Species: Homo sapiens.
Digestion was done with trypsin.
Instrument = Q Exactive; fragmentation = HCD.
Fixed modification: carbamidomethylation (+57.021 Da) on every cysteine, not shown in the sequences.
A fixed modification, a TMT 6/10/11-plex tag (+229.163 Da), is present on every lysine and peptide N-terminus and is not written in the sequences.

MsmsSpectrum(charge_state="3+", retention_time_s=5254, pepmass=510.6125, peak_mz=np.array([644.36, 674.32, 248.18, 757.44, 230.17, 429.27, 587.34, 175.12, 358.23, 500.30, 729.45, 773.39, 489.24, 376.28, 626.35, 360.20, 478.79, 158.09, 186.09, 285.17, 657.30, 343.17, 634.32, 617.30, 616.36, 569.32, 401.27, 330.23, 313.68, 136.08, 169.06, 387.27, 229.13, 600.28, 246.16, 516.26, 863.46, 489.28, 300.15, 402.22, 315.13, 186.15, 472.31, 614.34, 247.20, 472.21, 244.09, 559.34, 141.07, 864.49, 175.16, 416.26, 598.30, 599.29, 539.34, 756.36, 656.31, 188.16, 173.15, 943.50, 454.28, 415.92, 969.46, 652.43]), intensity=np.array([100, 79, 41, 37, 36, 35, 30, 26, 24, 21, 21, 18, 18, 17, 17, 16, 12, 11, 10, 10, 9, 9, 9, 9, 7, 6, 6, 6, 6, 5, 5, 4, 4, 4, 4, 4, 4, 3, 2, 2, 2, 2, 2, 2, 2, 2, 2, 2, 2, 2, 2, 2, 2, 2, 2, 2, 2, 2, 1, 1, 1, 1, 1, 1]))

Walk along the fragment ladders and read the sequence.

For the precursor at m/z 510.6125 in charge state 3+, the neutral mass is 1528.816 Da.

The y ladder begins at 19.018 (water plus a proton) and is read from the C-terminus:
y1 175.12: +156.10 = R
y2 246.16: +71.04 = A
y3 360.20: +114.04 = N
y4 489.24: +129.04 = E
y5 617.30: +128.06 = Q
y6 674.32: +57.02 = G
y7 773.39: +99.07 = V
y9 943.50: +170.11 = a gap that fits A + V, or G + L/I (order open)
End of the y ladder to MH+: 586.32 = a gap of unknown composition

b ions: N-terminus first, starting mass one proton (1.007):
b1 358.23: +357.22 = Q with the terminal +229.16
b2 429.27: +71.04 = A
b3 500.30: +71.03 = A
b4 587.34: +87.04 = S
b5 644.36: +57.02 = G
b6 757.44: +113.08 = L/I

The assignment is QAASGLVGQENAR, and calculation gives its mass as 1528.816 Da. Caveat: nothing in these steps tells L from I.

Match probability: 99%
Labelled peaks:
y1 175.12
y2 246.16
y3 360.20
y4 489.24
y5 617.30
y6 674.32
y7 773.39
y9 943.50
b1 358.23
b2 429.27
b3 500.30
b4 587.34
b5 644.36
b6 757.44
y1-NH3 158.09
y2-NH3 229.13
y3-NH3 343.17
y4-NH3 472.21
y5-H2O 599.29
y5-NH3 600.28
y5-H2O++ 300.15
y6-H2O 656.31
y6-NH3 657.30
y7-NH3 756.36
b4-H2O 569.32
b5-H2O 626.35
a1 330.23
a2 401.27
a3 472.31
a4 559.34
a5 616.36
a6 729.45
internal GQ 186.09
internal EN 244.09
internal GQE 315.13
tag ion 230.17